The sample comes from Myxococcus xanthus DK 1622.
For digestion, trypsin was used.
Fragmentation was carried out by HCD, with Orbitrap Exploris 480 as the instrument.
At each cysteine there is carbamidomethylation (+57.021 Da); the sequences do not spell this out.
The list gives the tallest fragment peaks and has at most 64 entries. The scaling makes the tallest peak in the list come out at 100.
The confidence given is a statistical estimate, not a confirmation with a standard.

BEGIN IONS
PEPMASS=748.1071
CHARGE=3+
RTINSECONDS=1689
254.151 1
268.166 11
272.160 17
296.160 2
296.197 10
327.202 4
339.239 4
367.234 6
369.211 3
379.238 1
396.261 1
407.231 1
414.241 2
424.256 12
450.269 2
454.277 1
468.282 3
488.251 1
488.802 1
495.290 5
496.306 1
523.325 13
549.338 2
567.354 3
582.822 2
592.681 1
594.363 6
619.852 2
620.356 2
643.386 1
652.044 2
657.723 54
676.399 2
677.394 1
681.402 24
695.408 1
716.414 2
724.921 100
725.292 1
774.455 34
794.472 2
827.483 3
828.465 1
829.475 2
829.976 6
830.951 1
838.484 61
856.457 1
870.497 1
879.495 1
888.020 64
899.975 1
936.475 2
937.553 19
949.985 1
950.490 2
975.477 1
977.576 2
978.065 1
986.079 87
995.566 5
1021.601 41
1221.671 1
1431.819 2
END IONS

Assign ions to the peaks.
643.386	y6
414.241	y8++ +PS
995.566	y10 +PA
619.852	y12++ +SR
676.399	y13++ +L
724.921	y14++ +P
774.455	y15++ +V
838.484	y16++ +Q
888.020	y17++ +V
937.553	y18++ +V
986.079	y19++ +P
657.723	y19+++
1021.601	y20++ +A
681.402	y20+++
272.160	b3 +TVA
369.211	b4 +P
468.282	b5 +V
567.354	b6 +V
695.408	b7 +Q
794.472	b8 +V
1221.671	y12-NH3
1431.819	y14-NH3
716.414	y14-NH3++
829.475	y16-H2O++
829.976	y16-NH3++
254.151	b3-H2O
450.269	b5-H2O
549.338	b6-H2O
677.394	b7-H2O
268.166	int VAP
296.197	int PVV
327.202	int VVQ
367.234	int VAPV
424.256	int PVVQ
454.277	int PLSR
523.325	int PVVQV
620.356	y12++ isotope

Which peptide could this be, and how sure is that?
TVAPVVQVPLSRPAPSVLANAR
Est. probability: 0.99
Other candidates: -